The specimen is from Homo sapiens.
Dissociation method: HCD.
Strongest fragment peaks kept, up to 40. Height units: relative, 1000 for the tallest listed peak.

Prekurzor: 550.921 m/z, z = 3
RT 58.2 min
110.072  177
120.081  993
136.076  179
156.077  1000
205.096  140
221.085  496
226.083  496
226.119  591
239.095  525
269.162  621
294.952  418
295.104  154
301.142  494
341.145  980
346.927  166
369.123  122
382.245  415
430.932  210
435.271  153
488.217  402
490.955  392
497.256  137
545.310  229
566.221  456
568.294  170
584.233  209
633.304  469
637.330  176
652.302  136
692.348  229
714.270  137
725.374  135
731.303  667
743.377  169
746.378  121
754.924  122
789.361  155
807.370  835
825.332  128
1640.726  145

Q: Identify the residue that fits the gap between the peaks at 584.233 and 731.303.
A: That is a gap of 147.070, so it matches phenylalanine (F) (residue mass 147.068).

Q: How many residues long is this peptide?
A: Peptide length = 13 residues.

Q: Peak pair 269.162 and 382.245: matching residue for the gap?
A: Gap 113.083: leucine or isoleucine (L/I), residue mass 113.084.

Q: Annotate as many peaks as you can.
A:
y1 156.077
y2 269.162
y3 382.245
y4 545.310
y5 692.348
y6 807.370
b3 341.145
b5 584.233
b6 731.303
y6-CH4SO 743.377
y6-H2O 789.361
b2-H2O 226.083
b5-H2O 566.221
b6-NH3 714.270
int PQ 226.119
int PQDF 488.217
Imm-H 110.072
Imm-F 120.081
Imm-Y 136.076

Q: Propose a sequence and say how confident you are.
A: ENPQDFIDM(ox)YLLH (0.99)

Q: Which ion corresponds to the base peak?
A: m/z 156.077 corresponds to y1, i.e. the last residue (H), charge 1+.

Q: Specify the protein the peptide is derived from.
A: Cytochrome P450 2U1 (CYP2U1, Q7Z449), residues 312 to 324.

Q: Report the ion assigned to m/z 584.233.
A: Peak m/z 584.233 -> b5: the first 5 residues (ENPQD), charge 1+.